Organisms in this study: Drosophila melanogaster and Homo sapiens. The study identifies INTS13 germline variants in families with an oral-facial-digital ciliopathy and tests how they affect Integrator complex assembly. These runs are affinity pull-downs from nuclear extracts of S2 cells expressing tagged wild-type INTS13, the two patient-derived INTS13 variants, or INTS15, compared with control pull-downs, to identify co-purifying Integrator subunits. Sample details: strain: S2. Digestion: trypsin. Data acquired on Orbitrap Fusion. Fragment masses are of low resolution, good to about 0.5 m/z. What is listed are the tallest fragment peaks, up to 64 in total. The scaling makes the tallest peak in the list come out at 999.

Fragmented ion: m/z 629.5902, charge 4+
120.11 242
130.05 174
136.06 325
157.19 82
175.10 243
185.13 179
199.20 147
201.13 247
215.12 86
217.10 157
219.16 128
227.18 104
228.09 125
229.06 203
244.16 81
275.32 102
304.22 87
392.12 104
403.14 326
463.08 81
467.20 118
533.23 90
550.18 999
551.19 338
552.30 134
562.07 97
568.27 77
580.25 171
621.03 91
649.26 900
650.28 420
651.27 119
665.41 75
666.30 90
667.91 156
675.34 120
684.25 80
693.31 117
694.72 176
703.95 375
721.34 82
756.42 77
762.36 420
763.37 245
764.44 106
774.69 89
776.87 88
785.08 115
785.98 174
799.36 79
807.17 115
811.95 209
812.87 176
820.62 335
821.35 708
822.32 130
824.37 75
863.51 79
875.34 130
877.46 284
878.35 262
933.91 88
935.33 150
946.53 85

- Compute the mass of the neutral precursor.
  The m/z less the proton mass (1.00728), all multiplied by 4, is 2514.332 Da.

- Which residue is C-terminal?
  Residue: arginine (R).

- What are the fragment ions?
  175.10 [y(1)], 304.22 [y(2)], 403.14 [y(3)], 550.18 [y(4)], 649.26 [y(5)], 762.36 [y(6)], 875.34 [y(7)], 946.53 [y(8)], 621.03 [y(10)++], 467.20 [b(4)], 580.25 [b(5)], 693.31 [b(6)], 821.35 [b(7)], 935.33 [b(8)], 703.95 [b(12)++], 820.62 [b(14)++], 877.46 [b(15)++], 933.91 [b(16)++], 533.23 [y(4)-NH3], 675.34 [b(6)-H2O], 694.72 [b(12)-H2O++], 811.95 [b(14)-H2O++], 215.12 [a(2)], 665.41 [a(6)], 120.11 [imm F], 136.06 [imm Y], 551.19 [y(4) iso1], 650.28 [y(5) iso1], 763.37 [y(6) iso1], 822.32 [b(7) iso1]

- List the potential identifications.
  1. EISHILQNKDPMYALLVFVER - 99%

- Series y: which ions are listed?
  y1, y2, y3, y4, y5, y6, y7, y8 and y10.

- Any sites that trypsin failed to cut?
  Number missed: 1, directly after K9.

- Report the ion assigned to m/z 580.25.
  The m/z 580.25 peak is b(5), meaning the first 5 residues (EISHI), charge 1+.

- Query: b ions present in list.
  b4, b5, b6, b7, b8, b12, b14, b15 and b16.